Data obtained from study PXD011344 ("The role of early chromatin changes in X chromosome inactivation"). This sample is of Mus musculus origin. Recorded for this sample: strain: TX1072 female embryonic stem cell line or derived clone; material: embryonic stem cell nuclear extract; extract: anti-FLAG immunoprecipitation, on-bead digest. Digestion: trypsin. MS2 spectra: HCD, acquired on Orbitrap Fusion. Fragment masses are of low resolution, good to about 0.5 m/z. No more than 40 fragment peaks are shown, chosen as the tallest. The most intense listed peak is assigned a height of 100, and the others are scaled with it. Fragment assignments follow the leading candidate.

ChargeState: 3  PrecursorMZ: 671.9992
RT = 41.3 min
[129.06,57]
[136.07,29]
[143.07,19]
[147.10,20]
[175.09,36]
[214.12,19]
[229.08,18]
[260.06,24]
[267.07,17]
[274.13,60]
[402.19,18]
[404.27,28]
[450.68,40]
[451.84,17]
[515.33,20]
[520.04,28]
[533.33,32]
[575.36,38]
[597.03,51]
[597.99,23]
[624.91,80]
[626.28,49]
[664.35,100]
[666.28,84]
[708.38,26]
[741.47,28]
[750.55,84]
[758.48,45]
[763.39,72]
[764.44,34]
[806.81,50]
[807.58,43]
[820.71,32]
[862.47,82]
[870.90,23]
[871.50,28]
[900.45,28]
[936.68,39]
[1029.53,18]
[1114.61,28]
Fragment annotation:
m/z 664.35: y6+
m/z 666.28: p-H2O+++
m/z 750.55: y13++
m/z 624.91: y16+++
m/z 763.39: y7+
m/z 274.13: b3+
m/z 806.81: y14++
m/z 626.28: b11++
m/z 758.48: b7+
m/z 936.68: y16++
m/z 175.09: y1+
m/z 764.44: y7+ 13C
m/z 533.33: y5+
m/z 404.27: y4+
m/z 1114.61: b10+
m/z 900.45: y8+
m/z 870.90: y15++
m/z 515.33: b5+ or y9++
m/z 143.07: b2+
m/z 402.19: b4+
m/z 1029.53: y9+
Peptide: AAMQLKDVQEHVMEAASR
P(correct): 0.99
Alternative assignments: nothing close
Chemical formula: C83H140N26O28S2 | Calculated monoisotopic mass: 2012.9772 Da | Matched intensity: 60% | Bonds covered: 12 of 17 | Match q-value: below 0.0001 | Measured neutral mass: 2012.976 Da